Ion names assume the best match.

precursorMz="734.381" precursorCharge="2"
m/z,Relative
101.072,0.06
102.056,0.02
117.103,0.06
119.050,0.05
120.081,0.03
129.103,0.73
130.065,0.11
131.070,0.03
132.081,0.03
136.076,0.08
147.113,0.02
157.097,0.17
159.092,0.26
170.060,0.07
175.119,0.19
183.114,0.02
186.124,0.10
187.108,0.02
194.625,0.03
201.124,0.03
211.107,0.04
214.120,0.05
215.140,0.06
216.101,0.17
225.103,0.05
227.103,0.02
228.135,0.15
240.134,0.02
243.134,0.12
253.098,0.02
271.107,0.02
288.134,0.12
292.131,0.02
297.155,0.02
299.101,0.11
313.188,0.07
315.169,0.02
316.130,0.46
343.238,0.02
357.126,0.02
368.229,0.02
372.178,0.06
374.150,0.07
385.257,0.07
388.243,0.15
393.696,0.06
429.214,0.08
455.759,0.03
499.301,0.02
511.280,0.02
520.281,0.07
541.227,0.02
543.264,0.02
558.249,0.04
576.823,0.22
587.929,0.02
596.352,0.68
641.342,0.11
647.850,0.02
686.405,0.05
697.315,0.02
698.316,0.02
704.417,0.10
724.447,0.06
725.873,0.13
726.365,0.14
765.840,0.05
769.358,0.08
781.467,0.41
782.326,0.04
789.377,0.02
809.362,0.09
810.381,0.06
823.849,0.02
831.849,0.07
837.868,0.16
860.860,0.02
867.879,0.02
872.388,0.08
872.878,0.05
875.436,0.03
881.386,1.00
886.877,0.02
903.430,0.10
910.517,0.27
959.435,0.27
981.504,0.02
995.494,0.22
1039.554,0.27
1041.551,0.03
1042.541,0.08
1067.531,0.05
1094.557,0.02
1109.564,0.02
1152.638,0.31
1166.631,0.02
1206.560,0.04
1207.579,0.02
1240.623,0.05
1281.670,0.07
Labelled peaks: imm E at 102.06, imm W at 159.09, y_1 at 175.12, a_2 at 288.13, internal EGK-H2O at 297.16, internal EGK at 315.17, b_2 at 316.13, y_3-NH3 at 368.23, internal ELE at 372.18, y_3 at 385.26, b_3 at 429.21, y_8^2 at 455.76, y_4 at 499.30, y_9-H2O^2 at 511.28, y_9^2 at 520.28, y_10^2 at 576.82, y_5 at 596.35, y_11^2 at 641.34, y_6 at 724.45, p-NH3^2 at 725.87, y_7 at 781.47, y_8 at 910.52, y_9 at 1039.55, y_10 at 1152.64, y_11 at 1281.67
Suggested sequence: WELEEGKPNPLR
Certainty: near certain
Theoretical neutral mass: 1466.7518 Da | Matched intensity: 40% | Bonds covered: 10 of 11 | Source protein: Chromatin remodeling regulator CECR2 (CECR2, Q9BXF3) | Residues: 90-101 | Species: Homo sapiens | Order not shown by the fragments: P10-L11

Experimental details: Sample source (organism): Homo sapiens. Experimental condition: material: cultured cells; method: SILAC triplex (light, medium, heavy), Q Exactive HCD DDA; mixed cell types: embryonic stem cells, embryonic stem cell-derived MSC, bone marrow-derived MSC; extract: chromatin-bound protein fraction; fraction: 2. Proteins were proteolysed with trypsin. Which fragmentation method? HCD.